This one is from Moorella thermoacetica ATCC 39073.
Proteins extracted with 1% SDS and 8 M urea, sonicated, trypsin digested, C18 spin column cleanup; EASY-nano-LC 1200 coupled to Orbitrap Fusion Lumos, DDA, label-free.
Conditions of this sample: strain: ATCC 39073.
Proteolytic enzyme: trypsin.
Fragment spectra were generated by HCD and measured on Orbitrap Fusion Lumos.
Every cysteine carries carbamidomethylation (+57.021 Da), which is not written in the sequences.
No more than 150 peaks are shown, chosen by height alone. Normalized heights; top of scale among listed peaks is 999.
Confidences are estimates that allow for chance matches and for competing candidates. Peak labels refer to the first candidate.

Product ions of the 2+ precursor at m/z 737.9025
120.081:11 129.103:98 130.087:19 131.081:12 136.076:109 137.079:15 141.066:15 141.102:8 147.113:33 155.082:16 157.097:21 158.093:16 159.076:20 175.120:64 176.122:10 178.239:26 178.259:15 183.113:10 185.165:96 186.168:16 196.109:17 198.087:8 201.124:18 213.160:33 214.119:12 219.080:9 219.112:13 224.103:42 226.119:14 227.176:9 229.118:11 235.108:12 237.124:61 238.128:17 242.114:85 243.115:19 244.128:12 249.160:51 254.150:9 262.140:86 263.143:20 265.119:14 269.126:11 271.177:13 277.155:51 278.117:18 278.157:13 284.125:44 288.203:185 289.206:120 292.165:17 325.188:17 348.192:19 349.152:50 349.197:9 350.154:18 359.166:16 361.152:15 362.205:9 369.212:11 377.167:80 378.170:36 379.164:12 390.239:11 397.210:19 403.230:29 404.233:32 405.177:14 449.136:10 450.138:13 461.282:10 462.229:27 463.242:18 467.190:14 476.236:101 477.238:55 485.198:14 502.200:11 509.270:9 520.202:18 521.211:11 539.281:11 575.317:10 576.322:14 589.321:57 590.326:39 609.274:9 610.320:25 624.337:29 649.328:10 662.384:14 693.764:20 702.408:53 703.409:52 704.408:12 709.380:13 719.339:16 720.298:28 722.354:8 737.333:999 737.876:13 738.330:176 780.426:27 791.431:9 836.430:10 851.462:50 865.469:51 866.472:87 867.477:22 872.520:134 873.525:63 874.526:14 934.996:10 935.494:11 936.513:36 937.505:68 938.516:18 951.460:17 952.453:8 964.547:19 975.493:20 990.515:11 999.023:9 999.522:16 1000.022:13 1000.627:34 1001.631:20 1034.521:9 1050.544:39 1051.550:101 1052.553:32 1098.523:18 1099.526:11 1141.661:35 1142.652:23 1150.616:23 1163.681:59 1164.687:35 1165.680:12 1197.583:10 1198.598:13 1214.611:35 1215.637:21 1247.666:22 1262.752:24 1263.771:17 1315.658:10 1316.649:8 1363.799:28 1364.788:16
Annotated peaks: 129.103 a2, 851.462 y8, 147.113 y1, 624.337 b7, 780.426 y7, 610.320 y5, 1150.616 y11, 1247.666 y12, 157.097 b2, 964.547 y9, 130.087 y1-NH3, 325.188 b4, 244.128 y2-NH3, 120.081 F immonium, 509.270 y4, 362.205 y3
Candidate: GVAPGEIAAVTFTNK [probable]
Monoisotopic mass: 1473.7827 Da; Precursor mass error: +5.2 ppm; Neutral mass: 1473.790 Da
Probable co-eluting peptide: GTTYNAYLIVDDK, charge 2, m/z 736.87; its peaks: 159.076 b2, 262.140 y2, 377.167 y3, 476.236 y4, 589.321 y5, 702.408 y6, 865.469 y7, 1050.544 y9